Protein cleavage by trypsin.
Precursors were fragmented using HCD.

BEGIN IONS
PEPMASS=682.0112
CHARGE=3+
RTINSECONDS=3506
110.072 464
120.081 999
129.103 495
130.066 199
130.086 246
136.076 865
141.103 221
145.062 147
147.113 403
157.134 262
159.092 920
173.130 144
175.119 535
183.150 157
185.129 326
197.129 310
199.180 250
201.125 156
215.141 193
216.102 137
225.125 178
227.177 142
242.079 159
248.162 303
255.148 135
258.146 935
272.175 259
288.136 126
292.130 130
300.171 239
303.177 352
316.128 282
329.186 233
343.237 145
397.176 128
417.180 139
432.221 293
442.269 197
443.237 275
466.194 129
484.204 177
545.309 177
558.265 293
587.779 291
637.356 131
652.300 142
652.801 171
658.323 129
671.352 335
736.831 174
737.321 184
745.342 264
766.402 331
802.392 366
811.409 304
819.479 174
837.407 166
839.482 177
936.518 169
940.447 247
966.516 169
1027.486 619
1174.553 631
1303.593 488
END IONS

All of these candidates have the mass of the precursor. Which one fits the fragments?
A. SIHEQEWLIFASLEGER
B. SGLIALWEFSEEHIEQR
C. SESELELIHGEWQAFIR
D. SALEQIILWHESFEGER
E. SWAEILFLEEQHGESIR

Candidate B: SGLIALWEFSEEHIEQR. b and y ions matched to peaks: 2 for A, 16 for B, 1 for C, 1 for D and 1 for E.

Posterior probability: 99%
Assignments: H immonium at 110.072, F immonium at 120.081, b2 at 145.062, internal IA-CO at 157.134, W immonium at 159.092, y1 at 175.119, internal IA at 185.129, internal LI-CO at 199.180, internal LI at 227.177, b3 at 258.146, internal LW-CO at 272.175, internal WE-CO at 288.136, internal LW at 300.171, y2 at 303.177, internal WE at 316.128, y3 at 432.221, b5 at 442.269, y4 at 545.309, y9^2 at 587.779, y10^2 at 652.300, y10^2 isotope at 652.801, y11-NH3^2 at 736.831, y11^2 at 745.342, y6 at 811.409, y13^2 at 837.407, y7 at 940.447, y8 at 1027.486, y9 at 1174.553, y10 at 1303.593